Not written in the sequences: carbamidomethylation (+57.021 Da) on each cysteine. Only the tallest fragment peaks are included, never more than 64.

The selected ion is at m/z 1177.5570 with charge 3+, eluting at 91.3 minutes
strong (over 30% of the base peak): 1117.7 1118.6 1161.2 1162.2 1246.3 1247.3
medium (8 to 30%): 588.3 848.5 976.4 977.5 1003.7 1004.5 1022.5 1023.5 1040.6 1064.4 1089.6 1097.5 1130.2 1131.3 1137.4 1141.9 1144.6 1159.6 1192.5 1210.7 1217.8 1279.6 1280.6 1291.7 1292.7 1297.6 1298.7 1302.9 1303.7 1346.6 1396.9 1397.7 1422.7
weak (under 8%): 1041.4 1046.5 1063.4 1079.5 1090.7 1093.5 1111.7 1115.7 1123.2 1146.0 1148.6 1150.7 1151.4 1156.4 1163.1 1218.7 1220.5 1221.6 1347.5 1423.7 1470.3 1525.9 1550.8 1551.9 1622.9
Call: VSEEFFTSLGLSPMPPEFWAESM[+15.9949]LEKPTDGR
Assignment confidence: favoured
Alternative assignments: VSEEFFTSLGLSPM[+15.9949]PPEFWAESMLEKPTDGR, outside chance
Too few site-determining ions to place the modification firmly.
From protein: Angiotensin-converting enzyme (Ace, P09470); Organism: Mus musculus
Fragment annotation (first sequence): 1003.7 is y17^2; 1022.5 is b9-18; 1023.5 is b9-18 13C; 1040.6 is b9; 1041.4 is b9 13C; 1079.5 is b10-18; 1097.5 is b10; 1115.7 is y29^3; 1117.7 is y19^2; 1144.6 is y30^3; 1161.2 is y20^2; 1192.5 is b11-18; 1210.7 is b11; 1217.8 is y21^2; 1246.3 is y22^2; 1279.6 is b12-18; 1280.6 is b12-18 13C; 1297.6 is b12; 1298.7 is b12 13C; 1302.9 is y23^2; 1346.6 is y24^2; 1396.9 is y25^2; 1470.3 is y26^2; 1525.9 is b14; 1622.9 is b15

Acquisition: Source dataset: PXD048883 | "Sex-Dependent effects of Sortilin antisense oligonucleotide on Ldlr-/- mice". The sample derives from Mus musculus. Recorded for this sample: material: aortic arch; genotype: Ldlr knockout; medium: high-fat diet; time: 15 weeks of treatment; treatment: control antisense oligonucleotide (ASO-CT). The protease used was trypsin. Fragment spectra were generated by CID and measured on Orbitrap Fusion Lumos. Fragments were measured at unit resolution, so match them within 0.5 m/z.